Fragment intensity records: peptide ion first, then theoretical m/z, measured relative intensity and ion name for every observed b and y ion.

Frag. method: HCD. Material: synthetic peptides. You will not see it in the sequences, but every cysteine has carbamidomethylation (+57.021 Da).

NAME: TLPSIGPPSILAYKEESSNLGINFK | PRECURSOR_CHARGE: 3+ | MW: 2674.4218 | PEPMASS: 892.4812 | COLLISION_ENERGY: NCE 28
|m/z (Th)|int|annotation|
|:-:|:-:|:-:|
|1599.801|52|y(14)|
|1528.764|39|y(13)|
|1365.701|57|y(12)|
|1237.606|90|y(11)|
|1231.152|208|y(23)^2+|
|1182.626|132|y(22)^2+|
|1139.110|152|y(21)^2+|
|1108.563|68|y(10)|
|1082.568|576|y(20)^2+|
|1054.057|490|y(19)^2+|
|1005.531|79|y(18)^2+|
|979.521|60|y(9)|
|963.551|19|b(10)|
|892.477|999|b(17)^2+|
|856.946|41|y(15)^2+|
|805.457|21|y(7)|
|800.404|63|y(14)^2+|
|764.886|21|y(13)^2+|
|683.354|33|y(12)^2+|
|578.330|64|y(5)|
|512.308|17|b(5)|
|408.224|96|y(3)|
|294.181|54|y(2)|
|215.139|118|b(2)|
|147.113|37|y(1)|

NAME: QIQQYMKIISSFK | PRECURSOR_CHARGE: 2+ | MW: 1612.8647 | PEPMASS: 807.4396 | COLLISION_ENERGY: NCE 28
|m/z (Th)|int|annotation|
|:-:|:-:|:-:|
|1372.729|804|y(11)|
|1244.671|738|y(10)|
|1116.612|681|y(9)|
|1033.550|133|b(8)|
|953.549|629|y(8)|
|822.508|429|y(7)|
|743.410|360|y(12)^2+|
|694.413|369|y(6)|
|686.868|999|y(11)^2+|
|622.839|128|y(10)^2+|
|581.329|685|y(5)|
|498.267|126|b(4)|
|468.245|870|y(4)|
|381.213|319|y(3)|
|370.208|376|b(3)|
|294.181|573|y(2)|
|242.150|478|b(2)|
|147.113|559|y(1)|

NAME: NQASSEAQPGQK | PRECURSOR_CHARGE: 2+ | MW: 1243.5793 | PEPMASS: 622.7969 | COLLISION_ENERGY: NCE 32
|m/z (Th)|int|annotation|
|:-:|:-:|:-:|
|1002.485|502|y(10)|
|931.448|463|y(9)|
|844.416|218|y(8)|
|757.384|122|y(7)|
|628.341|164|y(6)|
|557.304|31|y(5)|
|429.246|999|y(4)|
|401.178|24|b(4)|
|314.146|225|b(3)|
|243.109|571|b(2)|
|147.113|26|y(1)|

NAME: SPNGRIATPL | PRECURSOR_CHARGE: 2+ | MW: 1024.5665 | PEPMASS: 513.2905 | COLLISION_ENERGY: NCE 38
|m/z (Th)|int|annotation|
|:-:|:-:|:-:|
|938.542|17|y(9)|
|841.489|180|y(8)|
|797.426|298|b(8)|
|727.446|76|y(7)|
|696.379|135|b(7)|
|625.342|31|b(6)|
|512.258|117|b(5)|
|469.775|12|y(9)^2+|
|399.217|17|b(8)^2+|
|348.693|14|b(7)^2+|
|330.202|34|y(3)|
|256.632|22|b(5)^2+|
|229.155|999|y(2)|
|185.092|50|b(2)|
|132.102|49|y(1)|

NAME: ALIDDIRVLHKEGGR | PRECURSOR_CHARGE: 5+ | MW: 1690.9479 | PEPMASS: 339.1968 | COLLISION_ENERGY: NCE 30
|m/z (Th)|int|annotation|
|:-:|:-:|:-:|
|895.511|6|y(8)|
|796.442|7|y(7)|
|697.879|131|y(12)^2+|
|683.358|72|y(6)|
|640.365|58|y(11)^2+|
|582.852|134|y(10)^2+|
|573.835|6|b(10)^2+|
|546.299|479|y(5)|
|526.310|42|y(9)^2+|
|505.306|4|b(9)^2+|
|503.283|127|y(13)^3+|
|465.588|999|y(12)^3+|
|448.764|16|b(8)^2+|
|448.259|31|y(8)^2+|
|427.246|217|y(11)^3+|
|418.204|812|y(4)|
|399.229|12|b(7)^2+|
|398.725|34|y(7)^2+|
|388.904|816|y(10)^3+|
|351.209|66|y(9)^3+|
|342.183|267|y(6)^2+|
|298.213|4|b(3)|
|289.162|356|y(3)|
|273.653|262|y(5)^2+|
|232.140|18|y(2)|
|228.458|10|y(6)^3+|
|185.128|85|b(2)|
|175.119|63|y(1)|
|145.085|2|y(3)^2+|

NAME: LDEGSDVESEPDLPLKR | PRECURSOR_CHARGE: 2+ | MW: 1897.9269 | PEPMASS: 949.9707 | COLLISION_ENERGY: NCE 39
|m/z (Th)|int|annotation|
|:-:|:-:|:-:|
|1282.700|88|y(11)|
|1183.632|194|y(10)|
|1054.589|259|y(9)|
|967.557|66|y(8)|
|838.515|443|y(7)|
|741.462|48|y(6)|
|626.435|999|y(5)|
|617.241|59|b(6)|
|513.351|330|y(4)|
|358.161|36|b(3)|
|303.214|46|y(2)|
|229.118|298|b(2)|
|175.119|362|y(1)|

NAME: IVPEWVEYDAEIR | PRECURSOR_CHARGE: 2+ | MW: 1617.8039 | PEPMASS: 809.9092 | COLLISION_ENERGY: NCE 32
|m/z (Th)|int|annotation|
|:-:|:-:|:-:|
|1505.727|4|y(12)|
|1406.659|458|y(11)|
|1309.606|233|y(10)|
|1180.563|838|y(9)|
|994.484|748|y(8)|
|895.416|999|y(7)|
|766.373|507|y(6)|
|753.367|14|y(12)^2+|
|724.403|5|b(6)|
|703.833|391|y(11)^2+|
|625.334|18|b(5)|
|603.310|211|y(5)|
|590.785|31|y(9)^2+|
|497.746|4|y(8)^2+|
|488.283|409|y(4)|
|439.255|5|b(4)|
|417.246|44|y(3)|
|310.213|6|b(3)|
|288.203|299|y(2)|
|213.160|130|b(2)|
|175.119|139|y(1)|

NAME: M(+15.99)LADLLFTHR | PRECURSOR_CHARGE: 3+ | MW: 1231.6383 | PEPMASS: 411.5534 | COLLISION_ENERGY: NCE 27
|m/z (Th)|int|annotation|
|:-:|:-:|:-:|
|972.526|4|y(8)|
|901.489|34|y(7)|
|786.462|36|y(6)|
|673.378|191|y(5)|
|560.294|999|y(4)|
|486.767|135|y(8)^2+|
|451.248|65|y(7)^2+|
|447.191|189|b(4)|
|413.226|695|y(3)|
|393.735|81|y(6)^2+|
|337.193|119|y(5)^2+|
|332.164|43|b(3)|
|312.178|196|y(2)|
|280.651|222|y(4)^2+|
|261.127|86|b(2)|
|207.116|84|y(3)^2+|
|175.119|144|y(1)|
|156.593|35|y(2)^2+|

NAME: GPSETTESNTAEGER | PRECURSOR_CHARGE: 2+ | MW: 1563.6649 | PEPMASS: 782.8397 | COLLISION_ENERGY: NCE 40
|m/z (Th)|int|annotation|
|:-:|:-:|:-:|
|1194.523|999|y(11)|
|1093.476|780|y(10)|
|992.428|774|y(9)|
|863.385|924|y(8)|
|776.353|452|y(7)|
|361.183|494|y(3)|
|242.114|552|b(3)|
|175.119|780|y(1)|
|155.081|677|b(2)|